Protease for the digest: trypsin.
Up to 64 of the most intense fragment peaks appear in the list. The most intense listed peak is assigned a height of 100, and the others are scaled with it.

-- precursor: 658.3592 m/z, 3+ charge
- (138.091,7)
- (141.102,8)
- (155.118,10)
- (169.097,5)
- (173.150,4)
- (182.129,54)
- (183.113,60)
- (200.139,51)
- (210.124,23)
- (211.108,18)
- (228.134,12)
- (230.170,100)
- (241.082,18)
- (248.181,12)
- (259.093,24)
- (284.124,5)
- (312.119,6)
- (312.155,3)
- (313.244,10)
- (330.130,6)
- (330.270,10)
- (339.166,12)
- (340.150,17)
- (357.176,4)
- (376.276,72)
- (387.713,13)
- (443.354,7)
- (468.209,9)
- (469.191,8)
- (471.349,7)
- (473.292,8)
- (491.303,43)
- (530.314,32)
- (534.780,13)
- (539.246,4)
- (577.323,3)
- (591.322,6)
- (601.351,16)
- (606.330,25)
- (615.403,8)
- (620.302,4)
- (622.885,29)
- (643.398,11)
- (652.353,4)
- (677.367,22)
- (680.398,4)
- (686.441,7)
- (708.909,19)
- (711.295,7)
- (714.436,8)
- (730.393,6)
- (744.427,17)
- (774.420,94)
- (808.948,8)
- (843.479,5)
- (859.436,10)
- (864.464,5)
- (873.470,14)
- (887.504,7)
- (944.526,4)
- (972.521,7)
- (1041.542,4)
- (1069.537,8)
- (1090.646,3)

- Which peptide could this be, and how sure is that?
  QVEEAGDK(tmt)LPADDK(tmt) (99%)

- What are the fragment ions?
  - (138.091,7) ?
- (141.102,8) int. PA-CO
- (155.118,10) ?
- (169.097,5) int. PA
- (173.150,4) ?
- (182.129,54) ?
- (183.113,60) ?
- (200.139,51) a2
- (210.124,23) b2-H2O
- (211.108,18) b2-NH3
- (228.134,12) b2
- (230.170,100) whole tag
- (241.082,18) int. EE-H2O
- (248.181,12) ?
- (259.093,24) int. EE
- (284.124,5) int. PAD
- (312.119,6) int. EEA-H2O
- (312.155,3) ?
- (313.244,10) ?
- (330.130,6) int. EEA
- (330.270,10) ?
- (339.166,12) b3-H2O
- (340.150,17) b3-NH3
- (357.176,4) b3
- (376.276,72) y1
- (387.713,13) y5²⁺
- (443.354,7) int. K(tmt)L-CO
- (468.209,9) b4-H2O
- (469.191,8) b4-NH3
- (471.349,7) int. K(tmt)L
- (473.292,8) y2-H2O
- (491.303,43) y2
- (530.314,32) int. GDK(tmt)
- (534.780,13) b8-H2O²⁺
- (539.246,4) b5-H2O
- (577.323,3) ?
- (591.322,6) b9-H2O²⁺
- (601.351,16) int. AGDK(tmt)
- (606.330,25) y3
- (615.403,8) ?
- (620.302,4) ?
- (622.885,29) y7²⁺
- (643.398,11) int. GDK(tmt)L
- (652.353,4) p-H2O³⁺
- (677.367,22) y4
- (680.398,4) y8²⁺
- (686.441,7) ?
- (708.909,19) y9²⁺
- (711.295,7) b7-H2O
- (714.436,8) ?
- (730.393,6) ?
- (744.427,17) y10²⁺
- (774.420,94) y5
- (808.948,8) y11²⁺
- (843.479,5) ?
- (859.436,10) ?
- (864.464,5) y12-H2O²⁺
- (873.470,14) y12²⁺
- (887.504,7) y6
- (944.526,4) ?
- (972.521,7) ?
- (1041.542,4) ?
- (1069.537,8) b8-NH3
- (1090.646,3) ?